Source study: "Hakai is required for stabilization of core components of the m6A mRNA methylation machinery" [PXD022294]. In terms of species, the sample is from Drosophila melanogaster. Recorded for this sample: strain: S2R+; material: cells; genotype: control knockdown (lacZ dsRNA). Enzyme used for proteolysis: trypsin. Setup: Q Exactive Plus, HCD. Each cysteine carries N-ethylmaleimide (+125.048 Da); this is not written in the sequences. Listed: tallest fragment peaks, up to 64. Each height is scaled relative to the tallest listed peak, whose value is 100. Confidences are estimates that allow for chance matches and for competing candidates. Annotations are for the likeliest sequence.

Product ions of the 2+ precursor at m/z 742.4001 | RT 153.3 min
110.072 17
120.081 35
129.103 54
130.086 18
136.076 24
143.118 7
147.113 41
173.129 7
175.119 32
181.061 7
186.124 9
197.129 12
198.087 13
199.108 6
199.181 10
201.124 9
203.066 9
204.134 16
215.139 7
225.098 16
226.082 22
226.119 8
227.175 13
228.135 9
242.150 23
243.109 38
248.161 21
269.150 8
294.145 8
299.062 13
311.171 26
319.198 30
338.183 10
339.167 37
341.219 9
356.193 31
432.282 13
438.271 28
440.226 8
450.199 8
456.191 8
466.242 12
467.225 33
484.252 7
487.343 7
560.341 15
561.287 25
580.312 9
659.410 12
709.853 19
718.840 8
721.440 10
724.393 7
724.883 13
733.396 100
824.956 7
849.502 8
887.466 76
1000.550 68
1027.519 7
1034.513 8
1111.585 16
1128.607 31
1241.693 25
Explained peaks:
147.113,y1 +K
248.161,y2 +T
319.198,y3 +A
432.282,y4 +I
560.341,y5 +Q
659.410,y6 +V
887.466,y7 +C
1000.550,y8 +I
1128.607,y9 +Q
1241.693,y10 +L
243.109,b2 +QN
356.193,b3 +L
484.252,b4 +Q
129.103,y1-18
130.086,y1-17
1111.585,y9-17
225.098,b2-18
226.082,b2-17
338.183,b3-18
339.167,b3-17
466.242,b4-18
467.225,b4-17
580.312,b5-17
1034.513,b8-18
733.396,parent-18^2+
228.135,internal-NL
242.150,internal-LQ
341.219,internal-VQI
456.191,internal-CVQ
Proposed sequence: QNLQICVQIATK (0.99)
PTMs: only the fixed ones
Formula: C64H110N18O20S
Precursor mass error: -0.5 ppm
Cleavages seen: 10 of 11
Species: Drosophila melanogaster
Order not fixed by the main ion series: Q1-N2